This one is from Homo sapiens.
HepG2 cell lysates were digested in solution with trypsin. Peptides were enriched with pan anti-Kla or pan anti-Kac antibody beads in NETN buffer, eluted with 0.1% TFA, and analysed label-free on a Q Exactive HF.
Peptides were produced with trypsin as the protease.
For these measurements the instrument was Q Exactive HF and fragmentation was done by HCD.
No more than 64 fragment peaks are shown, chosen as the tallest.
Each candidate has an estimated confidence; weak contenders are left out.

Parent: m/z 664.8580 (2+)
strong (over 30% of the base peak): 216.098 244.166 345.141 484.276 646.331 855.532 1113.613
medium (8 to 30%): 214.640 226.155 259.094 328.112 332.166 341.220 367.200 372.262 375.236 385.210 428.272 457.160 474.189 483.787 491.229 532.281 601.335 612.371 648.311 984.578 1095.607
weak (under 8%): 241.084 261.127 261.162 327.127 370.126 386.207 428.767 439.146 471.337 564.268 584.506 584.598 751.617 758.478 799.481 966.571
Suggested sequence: SQEEPSK[Lactyl]VKPK
Certainty: 90%
Other candidates: none close
Modified residues: lactylation on K7; Molecular formula: C57H97N15O21; Mass error: +2.3 ppm; Bond coverage: 7 of 10; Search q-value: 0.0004; Protein match: Integrator complex subunit 10 (INTS10, Q9NVR2); Residues whose order the peaks leave open: S1-Q2, S6-K7, P10-K11
Explained peaks: {"y2": 244.17, "y3": 372.26, "y4": 471.34, "y6": 758.48, "y7": 855.53, "y7++": 428.27, "y8": 984.58, "y9": 1113.61, "b2": 216.10, "b3": 345.14, "b4": 474.19, "y2-H2O": 226.16, "y8-H2O": 966.57, "y8-H2O++": 483.79, "y8-NH3++": 484.28, "y9-H2O": 1095.61, "b3-H2O": 327.13, "b3-NH3": 328.11, "b4-NH3": 457.16, "internal EE-H2O": 241.08, "internal EE": 259.09, "internal PSK[Lactyl]-H2O": 367.20, "internal PSK[Lactyl]": 385.21, "internal PSK[Lactyl]VK": 612.37}